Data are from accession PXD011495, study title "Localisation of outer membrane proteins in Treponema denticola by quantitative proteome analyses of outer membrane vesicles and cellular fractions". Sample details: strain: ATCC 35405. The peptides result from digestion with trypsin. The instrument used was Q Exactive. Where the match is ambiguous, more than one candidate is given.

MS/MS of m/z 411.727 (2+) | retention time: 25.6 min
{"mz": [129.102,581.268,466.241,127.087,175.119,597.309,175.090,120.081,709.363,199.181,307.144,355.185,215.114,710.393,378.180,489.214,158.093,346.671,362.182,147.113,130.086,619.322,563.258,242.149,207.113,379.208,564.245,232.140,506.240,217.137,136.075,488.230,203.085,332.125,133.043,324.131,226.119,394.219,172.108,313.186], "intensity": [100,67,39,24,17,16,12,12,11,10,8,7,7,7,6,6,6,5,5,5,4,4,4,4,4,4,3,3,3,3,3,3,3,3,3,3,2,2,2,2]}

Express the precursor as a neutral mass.
Taking the proton mass 1.00728 off the m/z and then multiplying by 2 gives 821.439 Da.

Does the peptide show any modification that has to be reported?
Negative.

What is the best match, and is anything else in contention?
LKDSFGR
Confidence: secure, 99%
Competing matches: none

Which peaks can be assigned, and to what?
581.268: y5
466.241: y4
175.119: y1
120.081: F immonium
709.363: y6
355.185: y6^2
215.114: y2-17
158.093: y1-17
346.671: y6-17^2
362.182: y3-17
563.258: y5-18
379.208: y3
564.245: y5-17
232.140: y2

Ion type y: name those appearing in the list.
y1, y2, y3, y4, y5 and y6.

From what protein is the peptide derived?
Adenylate cyclase, putative (TDE_1986, Q73L79), residues 370 to 376.